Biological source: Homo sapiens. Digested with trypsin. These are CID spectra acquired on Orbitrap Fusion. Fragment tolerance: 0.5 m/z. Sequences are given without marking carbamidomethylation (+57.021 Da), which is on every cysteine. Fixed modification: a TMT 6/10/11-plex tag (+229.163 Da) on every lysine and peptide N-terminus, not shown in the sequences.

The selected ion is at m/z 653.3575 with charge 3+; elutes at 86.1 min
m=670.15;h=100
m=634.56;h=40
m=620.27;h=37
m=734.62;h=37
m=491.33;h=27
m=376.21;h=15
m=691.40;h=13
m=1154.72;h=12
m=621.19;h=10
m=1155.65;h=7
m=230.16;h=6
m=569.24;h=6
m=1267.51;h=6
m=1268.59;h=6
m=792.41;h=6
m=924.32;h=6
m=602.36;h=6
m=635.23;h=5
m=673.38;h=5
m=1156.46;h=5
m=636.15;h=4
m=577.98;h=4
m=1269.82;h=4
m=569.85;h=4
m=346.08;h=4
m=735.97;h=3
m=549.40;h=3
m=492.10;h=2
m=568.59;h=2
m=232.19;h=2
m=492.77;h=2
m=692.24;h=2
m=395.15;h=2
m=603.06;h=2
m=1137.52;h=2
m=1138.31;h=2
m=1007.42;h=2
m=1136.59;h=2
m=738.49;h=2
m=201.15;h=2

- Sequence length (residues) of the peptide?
  Number of residues: 12.

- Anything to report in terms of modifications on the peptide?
  Yes. Modification(s): oxidation on M1.

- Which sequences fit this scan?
  M[Oxidation]SLNERFTNMLK (0.90)

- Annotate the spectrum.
  y1 376.21; y6^2 491.33; a3 549.40; y7^2 569.85; y3-H2O 602.36; y3 620.27; y3 13C 621.19; y8^2 634.56; b9^2 670.15; b4-H2O 673.38; b4 or y9^2 691.40; y4 734.62; y8 1267.51; y8 13C 1268.59

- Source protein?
  Chromatin target of PRMT1 protein (CHTOP, Q9Y3Y2), residues 17 to 28.